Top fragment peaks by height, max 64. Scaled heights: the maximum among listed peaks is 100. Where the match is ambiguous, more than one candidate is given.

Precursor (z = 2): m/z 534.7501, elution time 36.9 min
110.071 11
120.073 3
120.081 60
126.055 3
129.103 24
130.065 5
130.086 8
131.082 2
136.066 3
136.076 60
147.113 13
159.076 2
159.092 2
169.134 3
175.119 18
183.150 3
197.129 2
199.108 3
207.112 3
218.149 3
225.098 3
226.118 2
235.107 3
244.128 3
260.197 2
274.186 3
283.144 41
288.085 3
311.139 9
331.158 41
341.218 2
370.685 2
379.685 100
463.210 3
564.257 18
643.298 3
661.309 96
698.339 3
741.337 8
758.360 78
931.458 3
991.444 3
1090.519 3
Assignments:
175.119	y1
463.210	y3
564.257	y4
661.309	y5
331.158	y5(2+)
758.360	y6
379.685	y6(2+)
311.139	b2
643.298	y5-H2O
741.337	y6-NH3
283.144	a2
199.108	int PT
120.081	imm(F)
136.076	imm(Y)
Assignment: FYPPTC[Carbamidomethyl]QR
Certainty: 99%
Runners-up: none in contention
Monoisotopic mass: 1067.4859 Da
Precursor error: -0.2 ppm
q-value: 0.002
Specificity: one end was not made by the enzyme

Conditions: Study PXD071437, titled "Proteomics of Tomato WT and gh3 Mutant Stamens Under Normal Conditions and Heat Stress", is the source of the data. Sample origin: Solanum lycopersicum. Experimental condition: strain: Micro-Tom; material: stamens from 10 mm floral buds. Digestion protease: trypsin. Acquisition instrument: Q Exactive.